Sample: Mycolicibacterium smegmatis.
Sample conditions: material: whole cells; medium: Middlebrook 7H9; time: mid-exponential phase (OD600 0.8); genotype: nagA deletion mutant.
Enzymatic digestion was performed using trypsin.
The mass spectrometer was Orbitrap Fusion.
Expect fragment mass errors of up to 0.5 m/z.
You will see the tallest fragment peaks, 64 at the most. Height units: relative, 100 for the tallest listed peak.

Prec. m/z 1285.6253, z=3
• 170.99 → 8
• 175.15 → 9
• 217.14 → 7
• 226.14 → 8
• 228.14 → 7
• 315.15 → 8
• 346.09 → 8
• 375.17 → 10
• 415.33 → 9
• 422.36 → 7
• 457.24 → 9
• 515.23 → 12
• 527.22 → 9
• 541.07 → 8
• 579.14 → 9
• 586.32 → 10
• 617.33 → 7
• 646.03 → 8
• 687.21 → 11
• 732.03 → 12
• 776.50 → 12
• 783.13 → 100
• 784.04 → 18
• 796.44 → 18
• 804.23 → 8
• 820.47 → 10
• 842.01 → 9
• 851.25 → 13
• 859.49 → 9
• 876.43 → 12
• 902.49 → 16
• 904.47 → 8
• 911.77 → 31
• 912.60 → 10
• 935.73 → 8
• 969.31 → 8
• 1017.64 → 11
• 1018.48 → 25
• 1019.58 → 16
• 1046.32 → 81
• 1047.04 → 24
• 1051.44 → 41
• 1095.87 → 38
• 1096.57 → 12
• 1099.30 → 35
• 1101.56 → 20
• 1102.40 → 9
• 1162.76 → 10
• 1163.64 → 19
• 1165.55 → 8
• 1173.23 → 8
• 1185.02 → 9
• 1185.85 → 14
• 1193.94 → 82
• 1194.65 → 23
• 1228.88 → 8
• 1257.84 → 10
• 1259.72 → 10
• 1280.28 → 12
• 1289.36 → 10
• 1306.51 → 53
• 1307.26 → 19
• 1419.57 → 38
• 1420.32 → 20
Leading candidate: AAADQETDTDPEPQPVVGPDAADHRPTVMLLGGGALSR, probability 90%
Chemical formula: C162H260N48O59S
Mass error: -0.0 ppm
Bonds covered: 16 of 37
Source protein: Phosphoribosylglycinamide formyltransferase 2 Purt (purT, I7F6L3)
Organism: Mycolicibacterium smegmatis
Measured neutral mass: 3853.854 Da
Residues whose order the peaks leave open: A1-Q5, D8-D10, P11-E12, P15-V16, G18-P19, D20-D23, H24-M29, G33-A35, L36-S37
Annotated peaks: 783.13 is y15++, 1193.94 is y24++, 1046.32 is y21++, 1306.51 is y26++, 1095.87 is y22++, 1419.57 is y28++, 1099.30 is b32+++, 911.77 is y18++ or b18++, 1018.48 is b10, 796.44 is y24+++, 1019.58 is b10 isotope, 1017.64 is y20++ or b20++, 687.21 is b7, 586.32 is b6, 1257.84 is y25++, 375.17 is y3, 457.24 is b5, 175.15 is y1, 969.31 is y19++, 422.36 is y9++, 617.33 is y7